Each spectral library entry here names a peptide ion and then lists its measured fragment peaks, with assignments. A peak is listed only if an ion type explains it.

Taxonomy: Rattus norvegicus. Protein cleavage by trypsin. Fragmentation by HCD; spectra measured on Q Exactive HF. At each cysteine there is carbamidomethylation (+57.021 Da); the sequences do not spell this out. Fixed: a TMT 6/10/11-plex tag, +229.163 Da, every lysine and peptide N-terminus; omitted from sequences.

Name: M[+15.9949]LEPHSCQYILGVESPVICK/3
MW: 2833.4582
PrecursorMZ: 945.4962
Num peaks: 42
110.072 59 immonium H
169.133 29 int(PV-CO)
197.129 32 int(PV)
230.171 144 tag ion
376.276 173 y1
423.260 70 y5^2
427.227 32 b5^2
452.162 27 int(CQY)
470.744 40 b6^2
536.307 291 y2
539.193 27 int(SCQY)
541.752 41 b7-H2O^2
550.758 84 b7^2
555.339 99 b3-CH4SO
614.788 460 b8^2
619.334 257 b3
649.392 233 y3
687.316 55 b9-H2O^2
696.319 999 b9^2
743.852 32 b10-H2O^2
748.462 51 y4
752.862 586 b10^2
773.302 38 int(PHSCQY)
789.451 51 b5-CH4SO
809.403 212 b11^2
837.915 272 b12^2
845.514 585 y5
853.444 101 b5
878.441 33 b13-H2O^2
887.441 88 b13^2
914.530 56 y6-H2O
932.546 369 y6
951.974 76 b14^2
986.473 43 b15-H2O^2
995.485 36 b15^2
1043.571 45 y7-H2O
1061.588 380 y7
1160.661 114 y8
1217.679 493 y9
1330.767 276 y10
1443.850 63 y11
1606.911 32 y12
Confidence: 0.99

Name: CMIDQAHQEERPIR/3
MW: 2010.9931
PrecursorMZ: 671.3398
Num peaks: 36
101.071 61 immonium Q
110.072 484 immonium H
112.087 88 immonium R-NH3
157.108 92 y1-H2O
175.119 999 y1
230.170 391 tag ion
271.183 304 y4^2
335.704 232 y5^2
362.203 60 a1
385.257 326 y3
390.201 146 b1
521.245 119 b2
524.267 114 y8-NH3^2
532.787 75 y8^2
541.359 100 y4
543.256 88 b7^2
607.288 83 b8^2
623.324 118 y10-H2O^2
623.820 162 y10-NH3^2
632.335 840 y10^2
634.326 157 b3
653.371 72 y5-NH3
665.336 220 prec-H2O^3
665.666 738 prec-NH3^3
689.854 61 y11^2
736.327 88 b10^2
749.353 896 b4
782.417 76 y6-NH3
799.440 61 y6
811.906 133 y13^2
814.380 155 b11^2
877.413 191 b5
910.477 154 y7-NH3
919.445 331 b13^2
948.446 351 b6
1471.652 63 b10
Confidence: 0.99

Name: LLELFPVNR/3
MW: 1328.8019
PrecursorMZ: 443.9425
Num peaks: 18
102.056 37 immonium E
120.081 999 immonium F
145.086 158 y2^2
175.119 157 y1
230.170 177 tag ion
243.147 167 y4^2
272.135 51 y2-NH3
289.161 65 y2
315.260 61 a1
343.254 177 b1
388.230 118 y3
456.339 75 b2
468.258 57 y4-NH3
485.284 585 y4
585.381 493 b3
632.351 61 y5
670.473 51 a4
698.469 366 b4
Confidence: 0.99

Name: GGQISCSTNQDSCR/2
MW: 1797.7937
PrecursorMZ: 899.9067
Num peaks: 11
175.119 303 y1
230.171 266 tag ion
318.123 179 y2-NH3
344.213 153 b2
422.181 999 y3
472.274 448 b3
585.357 331 b4
672.389 217 b5
832.423 138 b6
891.401 342 prec-NH3^2
1377.615 347 b11
Confidence: 0.99

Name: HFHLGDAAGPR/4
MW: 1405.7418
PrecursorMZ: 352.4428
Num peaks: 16
110.072 226 immonium H
112.088 41 immonium R-NH3
136.589 36 y2^2
157.108 27 y1-H2O
158.093 97 y1-NH3
175.119 523 y1
184.119 157 b1^2
230.171 321 tag ion
272.173 101 y2
326.185 87 b3^2
329.196 205 y3
339.233 146 a1
367.230 999 b1
400.229 32 y4
468.748 170 b6^2
514.295 57 b2
Confidence: 0.99

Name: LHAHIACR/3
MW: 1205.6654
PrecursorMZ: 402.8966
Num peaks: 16
110.072 734 immonium H
112.087 174 immonium R-NH3
158.093 324 y1-NH3
175.119 999 y1
230.171 451 tag ion
240.661 66 b2^2
315.259 40 a1
318.125 46 y2-NH3
328.670 75 y5^2
343.256 126 b1
344.710 74 b4^2
406.186 207 y3
452.319 47 a2
480.313 206 b2
551.351 186 b3
656.330 86 y5
Confidence: 0.98